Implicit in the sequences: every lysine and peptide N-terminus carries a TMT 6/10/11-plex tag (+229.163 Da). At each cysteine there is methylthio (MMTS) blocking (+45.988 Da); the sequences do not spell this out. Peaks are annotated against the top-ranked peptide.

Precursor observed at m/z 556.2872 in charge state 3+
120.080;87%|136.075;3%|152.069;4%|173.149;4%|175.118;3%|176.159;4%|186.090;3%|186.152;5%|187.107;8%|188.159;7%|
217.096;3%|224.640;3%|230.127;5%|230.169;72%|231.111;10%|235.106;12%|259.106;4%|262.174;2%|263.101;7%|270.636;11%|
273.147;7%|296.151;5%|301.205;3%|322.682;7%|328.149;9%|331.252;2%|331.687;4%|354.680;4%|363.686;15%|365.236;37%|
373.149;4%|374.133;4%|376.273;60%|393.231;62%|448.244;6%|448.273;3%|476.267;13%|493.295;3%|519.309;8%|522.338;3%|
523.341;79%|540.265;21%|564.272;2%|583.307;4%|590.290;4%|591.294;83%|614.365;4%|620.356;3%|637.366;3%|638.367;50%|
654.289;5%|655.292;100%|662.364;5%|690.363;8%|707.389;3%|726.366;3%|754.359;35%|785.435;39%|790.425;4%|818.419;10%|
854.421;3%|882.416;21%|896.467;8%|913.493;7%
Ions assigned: 120.080 is imm. F, 136.075 is imm. Y, 230.169 is tag ion, 235.106 is int(FD-CO), 262.174 is y2 2+, 263.101 is int(FD), 365.236 is a1, 376.273 is y1, 393.231 is b1, 448.244 is y5-H2O 2+, 476.267 is b2-CH4SO, 523.341 is y2, 540.265 is b2, 591.294 is b3-CH4SO, 620.356 is y3-H2O, 638.367 is y3, 655.292 is b3, 690.363 is b4-CH4SO, 726.366 is a4, 754.359 is b4, 785.435 is y4, 818.419 is b5-CH4SO, 854.421 is a5, 882.416 is b5, 896.467 is y5-NH3, 913.493 is y5
Best candidate: YM(ox)DVQFDFK, probability 99%
Mods: oxidation on M2
Molecular formula: C72[13C]8H117N13[15N]2O21S
Calculated monoisotopic mass: 1665.8478 Da
Precursor error: -4.8 ppm
Backbone bonds with an ion: 8 of 8
Measured neutral mass: 1665.840 Da

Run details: Organisms in this study: Mus musculus and Rattus norvegicus. Peptides were produced with trypsin as the protease. The measurements were made on Q Exactive HF.